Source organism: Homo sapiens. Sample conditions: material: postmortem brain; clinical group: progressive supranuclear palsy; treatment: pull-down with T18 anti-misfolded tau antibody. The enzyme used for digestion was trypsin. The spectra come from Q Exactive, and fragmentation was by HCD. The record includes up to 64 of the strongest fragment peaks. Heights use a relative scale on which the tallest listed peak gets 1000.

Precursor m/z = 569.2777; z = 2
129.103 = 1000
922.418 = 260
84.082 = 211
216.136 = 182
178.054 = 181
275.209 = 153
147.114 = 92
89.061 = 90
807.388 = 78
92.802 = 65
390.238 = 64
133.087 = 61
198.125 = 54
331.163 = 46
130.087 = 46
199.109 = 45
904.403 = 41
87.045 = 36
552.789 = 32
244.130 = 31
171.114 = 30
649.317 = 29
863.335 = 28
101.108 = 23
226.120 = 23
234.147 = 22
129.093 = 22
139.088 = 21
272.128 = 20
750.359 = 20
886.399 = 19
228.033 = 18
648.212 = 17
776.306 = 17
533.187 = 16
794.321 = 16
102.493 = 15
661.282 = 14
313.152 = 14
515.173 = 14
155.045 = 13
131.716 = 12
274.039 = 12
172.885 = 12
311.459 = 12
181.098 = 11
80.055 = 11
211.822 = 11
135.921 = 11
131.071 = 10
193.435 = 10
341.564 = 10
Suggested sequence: SKDGTGSDDKK
ID confidence: 0.99
Modifications: none | Molecular formula: C44H76N14O21 | Precursor mass error: +8.7 ppm | Cleavages seen: 7 of 10 | From protein: Microtubule-associated protein tau (MAPT, P10636) | Measured neutral mass: 1136.541 Da
Fragment assignments: 84.082 [Imm-K-NH3]; 101.108 [Imm-K]; 129.103 [y1-H2O]; 130.087 [y1-NH3]; 147.114 [y1]; 198.125 [b2-H2O]; 199.109 [b2-NH3]; 216.136 [b2]; 275.209 [y2]; 313.152 [b3-H2O]; 331.163 [b3]; 390.238 [y3]; 649.317 [y6]; 750.359 [y7]; 807.388 [y8]; 863.335 [b9]; 904.403 [y9-H2O]; 922.418 [y9]